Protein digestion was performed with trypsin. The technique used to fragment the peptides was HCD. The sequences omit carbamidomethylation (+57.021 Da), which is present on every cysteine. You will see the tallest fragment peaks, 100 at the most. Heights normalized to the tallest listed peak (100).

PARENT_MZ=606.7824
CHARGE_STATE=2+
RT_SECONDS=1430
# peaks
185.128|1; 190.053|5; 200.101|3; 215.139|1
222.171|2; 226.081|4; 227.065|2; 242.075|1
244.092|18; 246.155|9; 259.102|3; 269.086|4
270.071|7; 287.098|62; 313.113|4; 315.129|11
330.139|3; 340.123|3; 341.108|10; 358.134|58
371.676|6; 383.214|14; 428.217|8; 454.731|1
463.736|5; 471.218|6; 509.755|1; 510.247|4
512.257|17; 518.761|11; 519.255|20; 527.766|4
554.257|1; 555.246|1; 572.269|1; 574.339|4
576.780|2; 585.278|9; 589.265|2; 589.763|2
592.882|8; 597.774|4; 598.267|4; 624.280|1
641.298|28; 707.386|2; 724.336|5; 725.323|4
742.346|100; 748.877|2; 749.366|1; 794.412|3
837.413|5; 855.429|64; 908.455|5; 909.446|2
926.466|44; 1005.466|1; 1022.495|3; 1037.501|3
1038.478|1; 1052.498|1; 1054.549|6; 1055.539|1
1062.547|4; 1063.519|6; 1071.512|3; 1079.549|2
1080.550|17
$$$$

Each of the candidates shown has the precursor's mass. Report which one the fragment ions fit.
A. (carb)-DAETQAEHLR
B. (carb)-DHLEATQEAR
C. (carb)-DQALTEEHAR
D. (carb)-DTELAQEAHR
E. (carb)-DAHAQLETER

Selected: C, (carb)-DQALTEEHAR.

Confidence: confident
Fragment matches: 742.346 y6; 855.429 y7; 287.098 b2; 358.134 b3; 926.466 y8; 641.298 y5; 519.255 y9-NH3^2+; 512.257 y4; 383.214 y3; 518.761 y9-H2O^2+; 341.108 b3-NH3; 246.155 y2; 428.217 y7^2+; 270.071 b2-NH3; 471.218 b4; 371.676 y6^2+; 463.736 y8^2+; 908.455 y8-H2O; 837.413 y7-H2O; 724.336 y6-H2O; 598.267 prec-NH3^2+; 269.086 b2-H2O; 597.774 prec-H2O^2+; 725.323 y6-NH3; 527.766 y9^2+; 259.102 a2; 330.139 a3; 200.101 QA internal; 340.123 b3-H2O; 1037.501 y9-NH3; 909.446 y8-NH3; 454.731 y8-H2O^2+; 572.269 b5; 215.139 LT internal; 554.257 b5-H2O; 185.128 AL internal